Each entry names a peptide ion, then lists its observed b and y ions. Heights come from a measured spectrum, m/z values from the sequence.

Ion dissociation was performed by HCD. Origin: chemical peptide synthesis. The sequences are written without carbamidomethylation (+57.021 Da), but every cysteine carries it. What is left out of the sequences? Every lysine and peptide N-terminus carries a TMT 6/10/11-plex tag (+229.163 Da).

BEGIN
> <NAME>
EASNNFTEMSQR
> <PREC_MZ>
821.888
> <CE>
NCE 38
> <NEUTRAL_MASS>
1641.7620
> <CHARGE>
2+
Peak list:
peak 175.119 78 [y1] | peak 303.178 14 [y2] | peak 359.213 100 [b1] | peak 390.210 16 [y3] | peak 430.250 47 [b2] | peak 517.282 28 [b3] | peak 521.250 64 [y4] | peak 631.325 38 [b4] |
peak 650.293 11 [y5] | peak 745.368 73 [b5] | peak 751.340 16 [y6] | peak 892.436 28 [b6] | peak 898.409 15 [y7] | peak 993.484 19 [b7] | peak 1012.452 13 [y8] | peak 1122.526 33 [b8] |
peak 1126.495 12 [y9] | peak 1213.527 22 [y10] | peak 1253.567 9 [b9] | peak 1284.564 41 [y11] | peak 1340.599 6 [b10] | peak 1468.658 14 [b11]
END

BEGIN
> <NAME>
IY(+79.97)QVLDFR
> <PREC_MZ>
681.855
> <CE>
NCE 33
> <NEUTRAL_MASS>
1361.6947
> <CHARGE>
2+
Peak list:
peak 175.119 8 [y1] | peak 322.187 100 [y2] | peak 343.254 6 [b1] | peak 437.214 4 [y3] | peak 550.298 2 [y4] | peak 586.284 2 [b2] | peak 649.367 1 [y5] | peak 714.343 4 [b3] |
peak 813.411 6 [b4] | peak 926.495 5 [b5] | peak 1020.455 2 [y7] | peak 1041.522 38 [b6] | peak 1188.590 2 [b7]
END

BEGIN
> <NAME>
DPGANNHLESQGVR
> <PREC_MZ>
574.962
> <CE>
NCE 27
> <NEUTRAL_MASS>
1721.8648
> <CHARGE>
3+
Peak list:
peak 175.119 12 [y1] | peak 331.209 5 [y3] | peak 345.197 46 [b1] | peak 459.267 2 [y4] | peak 463.246 29 [y8++] | peak 468.230 100 [b7++] | peak 499.271 5 [b3] | peak 520.268 11 [y9++] |
peak 524.772 56 [b8++] | peak 546.299 23 [y5] | peak 570.308 10 [b4] | peak 577.289 5 [y10++] | peak 589.294 32 [b9++] | peak 612.808 1 [y11++] | peak 632.810 5 [b10++] | peak 641.318 2 [y12++] |
peak 675.342 62 [y6] | peak 684.351 11 [b5] | peak 689.845 49 [y13++] | peak 696.839 3 [b11++] | peak 725.350 10 [b12++] | peak 774.884 7 [b13++] | peak 788.426 41 [y7] | peak 798.394 27 [b6] |
peak 925.485 4 [y8] | peak 935.453 1 [b7]
END

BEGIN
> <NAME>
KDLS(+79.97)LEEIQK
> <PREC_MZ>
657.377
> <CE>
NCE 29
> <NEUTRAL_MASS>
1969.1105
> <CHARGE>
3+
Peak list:
peak 294.218 5 [b1++] | peak 309.213 4 [y3++] | peak 351.731 100 [b2++] | peak 376.276 65 [y1] | peak 408.273 22 [b3++] | peak 491.772 3 [b4++] | peak 504.334 57 [y2] | peak 612.836 23 [b6++] |
peak 617.418 40 [y3] | peak 677.357 21 [b7++] | peak 702.455 5 [b2] | peak 733.899 12 [b8++] | peak 746.461 23 [y4] | peak 797.928 3 [b9++] | peak 875.504 15 [y5] | peak 988.588 15 [y6]
END

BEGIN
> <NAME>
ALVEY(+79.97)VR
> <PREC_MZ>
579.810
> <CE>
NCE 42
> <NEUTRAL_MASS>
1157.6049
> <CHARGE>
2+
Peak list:
peak 175.119 100 [y1] | peak 274.187 11 [y2] | peak 301.207 60 [b1] | peak 414.291 65 [b2] | peak 513.360 54 [b3] | peak 517.217 29 [y3] | peak 642.402 96 [b4] | peak 646.260 13 [y4] |
peak 745.328 24 [y5] | peak 858.412 26 [y6] | peak 885.432 28 [b5]
END

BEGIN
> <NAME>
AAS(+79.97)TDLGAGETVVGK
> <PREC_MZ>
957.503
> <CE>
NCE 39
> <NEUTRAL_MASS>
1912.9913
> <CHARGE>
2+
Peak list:
peak 301.207 74 [b1] | peak 372.244 35 [b2] | peak 376.276 82 [y1] | peak 433.297 100 [y2] | peak 532.366 57 [y3] | peak 631.434 17 [y4] | peak 732.482 20 [y5] | peak 755.317 7 [b5] |
peak 861.524 6 [y6] | peak 918.546 19 [y7] | peak 989.583 8 [y8] | peak 1046.604 18 [y9] | peak 1159.688 18 [y10] | peak 1274.715 4 [y11]
END

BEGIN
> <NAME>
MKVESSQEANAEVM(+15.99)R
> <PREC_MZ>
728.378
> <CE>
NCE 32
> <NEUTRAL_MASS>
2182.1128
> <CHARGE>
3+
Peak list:
peak 175.119 33 [y1] | peak 359.738 17 [b2++] | peak 409.272 17 [b3++] | peak 421.223 17 [y3] | peak 473.793 83 [b4++] | peak 517.309 33 [b5++] | peak 560.825 33 [b6++] | peak 624.855 50 [b7++] |
peak 689.376 83 [b8++] | peak 724.895 50 [b9++] | peak 781.916 50 [b10++] | peak 806.383 17 [y7] | peak 817.435 50 [b11++] | peak 881.956 100 [b12++] | peak 931.490 17 [b13++]
END

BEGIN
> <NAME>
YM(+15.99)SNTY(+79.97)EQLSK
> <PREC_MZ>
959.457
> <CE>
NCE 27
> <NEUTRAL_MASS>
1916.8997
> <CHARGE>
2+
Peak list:
peak 376.276 98 [y1] | peak 393.234 60 [b1] | peak 463.308 100 [y2] | peak 540.269 54 [b2] | peak 576.392 39 [y3] | peak 627.301 23 [b3] | peak 704.450 36 [y4] | peak 741.344 22 [b4] |
peak 833.493 21 [y5] | peak 842.392 9 [b5] | peak 1085.421 11 [b6] | peak 1177.570 26 [y7] | peak 1214.464 17 [b7] | peak 1291.613 16 [y8] | peak 1342.522 18 [b8] | peak 1378.645 25 [y9] |
peak 1455.606 32 [b9] | peak 1525.681 21 [y10]
END

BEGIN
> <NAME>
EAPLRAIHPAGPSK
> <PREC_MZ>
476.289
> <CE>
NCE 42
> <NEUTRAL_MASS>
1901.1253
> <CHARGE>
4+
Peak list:
peak 280.684 13 [y3++] | peak 309.195 2 [y4++] | peak 359.213 13 [b1] | peak 373.228 3 [b8+++] | peak 376.276 28 [y1] | peak 393.240 2 [y6++] | peak 398.748 35 [b5++] | peak 405.578 1 [b9+++] |
peak 429.257 1 [b10+++] | peak 430.250 20 [b2] | peak 434.266 28 [b6++] | peak 448.265 1 [b11+++] | peak 463.308 48 [y2] | peak 490.808 47 [b7++] | peak 527.303 2 [b3] | peak 559.338 100 [b8++] |
peak 560.361 36 [y3] | peak 607.864 4 [b9++] | peak 617.382 55 [y4] | peak 640.387 5 [b4] | peak 643.383 2 [b10++] | peak 671.893 2 [b11++] | peak 688.419 19 [y5] | peak 785.472 2 [y6] |
peak 796.488 2 [b5] | peak 867.525 2 [b6] | peak 980.609 6 [b7]
END

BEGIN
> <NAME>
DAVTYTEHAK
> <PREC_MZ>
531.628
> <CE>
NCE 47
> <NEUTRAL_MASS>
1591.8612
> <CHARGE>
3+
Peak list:
peak 292.690 19 [y3++] | peak 345.197 36 [b1] | peak 357.211 1 [y4++] | peak 376.276 56 [y1] | peak 416.234 75 [b2] | peak 447.313 100 [y2] | peak 515.303 69 [b3] | peak 584.372 19 [y3] |
peak 616.350 52 [b4] | peak 713.414 6 [y4] | peak 779.414 12 [b5] | peak 814.462 3 [y5] | peak 880.461 4 [b6] | peak 1009.504 4 [b7]
END

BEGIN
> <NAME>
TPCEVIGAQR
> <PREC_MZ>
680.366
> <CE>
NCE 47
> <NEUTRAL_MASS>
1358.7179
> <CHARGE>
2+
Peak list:
peak 175.119 100 [y1] | peak 303.178 13 [y2] | peak 331.218 84 [b1] | peak 374.215 10 [y3] | peak 431.236 29 [y4] | peak 544.320 17 [y5] | peak 588.301 19 [b3] | peak 643.389 29 [y6] |
peak 717.344 68 [b4] | peak 772.431 12 [y7] | peak 816.412 23 [b5] | peak 929.496 2 [b6] | peak 932.462 11 [y8] | peak 986.518 5 [b7] | peak 1029.515 23 [y9]
END

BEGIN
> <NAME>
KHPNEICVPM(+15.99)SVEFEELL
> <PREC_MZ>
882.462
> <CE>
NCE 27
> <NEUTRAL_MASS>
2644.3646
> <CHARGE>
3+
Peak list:
peak 132.102 2 [y1] | peak 245.186 10 [y2] | peak 362.747 3 [b2++] | peak 374.229 2 [y3] | peak 532.816 3 [b5++] | peak 589.358 6 [b6++] | peak 669.374 15 [b7++] | peak 718.908 100 [b8++] |
peak 724.487 3 [b2] | peak 840.952 21 [b10++] | peak 884.468 12 [b11++] | peak 934.002 34 [b12++] | peak 998.523 49 [b13++] | peak 1072.058 8 [b14++] | peak 1136.579 13 [b15++] | peak 1201.100 15 [b16++] |
peak 1436.808 8 [b8]
END

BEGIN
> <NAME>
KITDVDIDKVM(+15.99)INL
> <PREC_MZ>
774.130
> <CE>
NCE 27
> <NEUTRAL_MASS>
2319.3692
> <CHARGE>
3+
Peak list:
peak 246.145 21 [y2] | peak 294.218 4 [b1++] | peak 350.760 6 [b2++] | peak 359.229 9 [y3] | peak 401.284 10 [b3++] | peak 458.797 100 [b4++] | peak 506.264 9 [y4] | peak 508.331 18 [b5++] |
peak 565.845 88 [b6++] | peak 587.428 3 [b1] | peak 595.854 3 [y8++] | peak 622.387 25 [b7++] | peak 679.900 50 [b8++] | peak 858.529 22 [b9++] | peak 908.063 28 [b10++] | peak 916.587 1 [b4] |
peak 962.591 10 [y6] | peak 981.581 24 [b11++] | peak 1038.123 16 [b12++] | peak 1077.618 7 [y7] | peak 1130.682 1 [b6] | peak 1190.702 10 [y8] | peak 1305.729 3 [y9] | peak 1404.797 7 [y10]
END